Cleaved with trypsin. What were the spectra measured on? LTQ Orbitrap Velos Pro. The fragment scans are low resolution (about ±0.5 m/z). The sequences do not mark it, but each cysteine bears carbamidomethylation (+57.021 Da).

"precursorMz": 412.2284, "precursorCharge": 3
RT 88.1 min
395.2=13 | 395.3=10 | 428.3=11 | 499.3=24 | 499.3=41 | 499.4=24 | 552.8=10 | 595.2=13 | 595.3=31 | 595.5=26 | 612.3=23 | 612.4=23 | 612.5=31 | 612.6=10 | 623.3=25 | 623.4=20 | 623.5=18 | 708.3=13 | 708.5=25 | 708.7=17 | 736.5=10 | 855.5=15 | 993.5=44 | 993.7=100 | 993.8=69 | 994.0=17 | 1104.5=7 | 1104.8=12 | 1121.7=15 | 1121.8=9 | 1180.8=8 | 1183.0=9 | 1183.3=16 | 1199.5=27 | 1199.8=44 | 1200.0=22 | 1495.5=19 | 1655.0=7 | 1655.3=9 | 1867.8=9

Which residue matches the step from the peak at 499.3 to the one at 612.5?
Measured gap 113.2 versus residue mass 113.1: a match to leucine or isoleucine (L/I).

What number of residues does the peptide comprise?
11 residues in total.

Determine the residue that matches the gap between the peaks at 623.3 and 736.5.
Between the peaks lies a gap of 113.2, matching leucine or isoleucine (L/I), for which the residue mass is 113.1.

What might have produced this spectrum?
LQHMILASHGK
Confidence: 0.95

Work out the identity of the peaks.
428.3 y4
499.3 y5
612.5 y6
993.7 y9
1121.7 y10
623.3 b5
736.5 b6
1104.5 y10-NH3
395.3 b7-H2O^2
595.5 y6-NH3 or a5
708.5 y7-NH3 or a6